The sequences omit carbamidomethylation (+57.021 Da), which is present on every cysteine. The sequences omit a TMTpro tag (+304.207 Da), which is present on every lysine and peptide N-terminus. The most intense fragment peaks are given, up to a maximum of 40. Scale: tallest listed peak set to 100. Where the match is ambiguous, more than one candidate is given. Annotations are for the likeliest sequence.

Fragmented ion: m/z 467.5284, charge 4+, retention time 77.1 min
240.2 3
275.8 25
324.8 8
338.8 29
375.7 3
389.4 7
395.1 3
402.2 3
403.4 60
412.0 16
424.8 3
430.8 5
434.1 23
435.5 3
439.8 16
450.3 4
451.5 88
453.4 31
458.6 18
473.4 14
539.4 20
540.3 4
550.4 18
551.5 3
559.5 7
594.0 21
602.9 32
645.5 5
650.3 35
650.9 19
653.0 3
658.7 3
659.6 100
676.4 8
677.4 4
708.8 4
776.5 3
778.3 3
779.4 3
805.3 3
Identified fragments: b9^2+ at 659.6, y1 at 451.5, b9-H2O^2+ at 650.3, b8^2+ at 602.9, y2^2+ at 275.8, b8-H2O^2+ at 594.0, y2 at 550.4, b7^2+ at 559.5, y3-H2O at 645.5, y2 iso1 at 551.5
What it could be:
#1 FAHTNIESLVK | 90%
Modifications: only the fixed ones
Chemical formula: C73[13C]14H141N17[15N]4O23
Calculated mass: 1866.0860 Da
Precursor error: -0.8 ppm
Matched intensity: 51%
Source protein: Protein disulfide-isomerase A3 (Pdia3, P27773)
Location: 184-194
Observed mass: 1866.084 Da
Order not fixed by the main ion series: F1-E7

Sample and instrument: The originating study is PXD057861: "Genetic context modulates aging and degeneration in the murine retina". The origin of the sample is Mus musculus. Conditions of this sample: material: retina; mixed conditions: nine mouse strains at 4, 12 and 18 months, both sexes, plus pooled carrier channel. Proteins were proteolysed with trypsin. Spectra were acquired by CID fragmentation; the instrument was Orbitrap Eclipse. Fragment tolerance: 0.5 m/z.